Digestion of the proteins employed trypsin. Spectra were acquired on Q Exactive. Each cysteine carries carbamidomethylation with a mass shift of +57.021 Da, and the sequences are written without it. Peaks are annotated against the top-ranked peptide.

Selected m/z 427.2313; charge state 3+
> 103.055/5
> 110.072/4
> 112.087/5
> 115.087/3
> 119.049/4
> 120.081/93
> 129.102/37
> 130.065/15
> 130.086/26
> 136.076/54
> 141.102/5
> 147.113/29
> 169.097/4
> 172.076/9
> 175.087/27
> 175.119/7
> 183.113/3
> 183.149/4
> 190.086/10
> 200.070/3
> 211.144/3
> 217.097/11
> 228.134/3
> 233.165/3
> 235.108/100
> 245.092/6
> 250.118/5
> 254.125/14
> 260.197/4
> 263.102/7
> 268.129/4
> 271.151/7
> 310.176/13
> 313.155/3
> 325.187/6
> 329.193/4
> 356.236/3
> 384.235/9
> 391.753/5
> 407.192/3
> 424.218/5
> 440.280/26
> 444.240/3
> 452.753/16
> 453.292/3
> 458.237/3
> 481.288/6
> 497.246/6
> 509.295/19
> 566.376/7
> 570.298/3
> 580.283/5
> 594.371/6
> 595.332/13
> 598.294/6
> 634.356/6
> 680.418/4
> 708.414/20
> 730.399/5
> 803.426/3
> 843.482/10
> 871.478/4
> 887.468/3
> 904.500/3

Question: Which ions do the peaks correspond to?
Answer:
- 147.113: y1 +K
- 310.176: y2 +Y
- 424.218: y3 +N
- 634.356: y5 +PI
- 904.500: y7 +NR
- 452.753: y7(2+)
- 509.295: y8(2+) +L
- 263.102: b2 +DF
- 129.102: y1-H2O
- 130.086: y1-NH3
- 407.192: y3-NH3
- 887.468: y7-NH3
- 444.240: y7-NH3(2+)
- 245.092: b2-H2O
- 235.108: a2
- 183.149: int PI-CO
- 211.144: int PI
- 228.134: int LN
- 271.151: int NR
- 325.187: int PIN
- 384.235: int LNR
- 481.288: int LNRP
- 112.087: imm R-NH3
- 120.081: imm F
- 136.076: imm Y

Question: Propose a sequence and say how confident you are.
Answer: DFLNRPINYK [firm]